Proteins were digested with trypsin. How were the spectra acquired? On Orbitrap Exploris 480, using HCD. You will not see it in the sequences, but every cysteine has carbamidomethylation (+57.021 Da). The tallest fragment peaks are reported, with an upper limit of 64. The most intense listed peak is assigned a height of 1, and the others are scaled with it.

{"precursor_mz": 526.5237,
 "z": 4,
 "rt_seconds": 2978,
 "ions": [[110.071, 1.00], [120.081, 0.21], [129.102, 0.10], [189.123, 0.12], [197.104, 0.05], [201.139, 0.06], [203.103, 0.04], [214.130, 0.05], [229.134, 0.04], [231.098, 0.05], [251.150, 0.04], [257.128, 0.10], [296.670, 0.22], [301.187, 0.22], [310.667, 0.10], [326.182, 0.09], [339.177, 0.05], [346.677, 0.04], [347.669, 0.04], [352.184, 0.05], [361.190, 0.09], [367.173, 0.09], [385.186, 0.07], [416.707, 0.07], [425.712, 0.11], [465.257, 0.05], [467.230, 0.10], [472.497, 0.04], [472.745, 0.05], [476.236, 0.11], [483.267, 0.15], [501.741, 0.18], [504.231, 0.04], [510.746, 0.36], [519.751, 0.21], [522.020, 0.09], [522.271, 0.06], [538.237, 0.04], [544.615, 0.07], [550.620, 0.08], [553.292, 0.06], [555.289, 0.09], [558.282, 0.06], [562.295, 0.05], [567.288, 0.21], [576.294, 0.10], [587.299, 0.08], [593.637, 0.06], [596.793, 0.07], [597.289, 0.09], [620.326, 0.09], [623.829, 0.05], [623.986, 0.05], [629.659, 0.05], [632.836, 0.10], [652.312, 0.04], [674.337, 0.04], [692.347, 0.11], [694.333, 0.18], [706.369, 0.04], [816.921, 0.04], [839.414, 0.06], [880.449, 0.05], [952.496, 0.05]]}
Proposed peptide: GRPATHTETSILFHTQHLG
How sure: 99%
Mods: none
Elemental formula: C92H143N29O28
Precursor mass error: -0.0 ppm
Matched intensity: 68%
Bonds covered: 14 of 18
Neutral mass: 2102.066 Da
Termini: one end was not made by the enzyme
Matched peaks: [(110.071, "H immonium"), (120.081, "F immonium"), (189.123, "y2"), (197.104, "b2-NH3"), (203.103, "internal TE-CO"), (214.130, "b2"), (231.098, "internal TE"), (251.150, "internal HL"), (310.667, "b6++"), (326.182, "y3"), (346.677, "y6++"), (352.184, "b7-H2O++"), (361.190, "b7++"), (367.173, "internal HTQ"), (416.707, "b8-H2O++"), (425.712, "b8++"), (465.257, "b5-H2O"), (467.230, "b9-H2O++"), (476.236, "b9++"), (483.267, "b5"), (504.231, "internal HTQH"), (510.746, "b10-H2O++"), (519.751, "b10++"), (522.020, "precursor-H2O++++"), (522.271, "precursor-NH3++++"), (550.620, "b15+++"), (555.289, "y5"), (567.288, "b11-H2O++"), (576.294, "b11++"), (620.326, "b6"), (623.829, "b12-H2O++"), (632.836, "b12++"), (674.337, "y6-H2O"), (692.347, "y6"), (706.369, "b13++"), (839.414, "y7"), (880.449, "b16-H2O++"), (952.496, "y8")]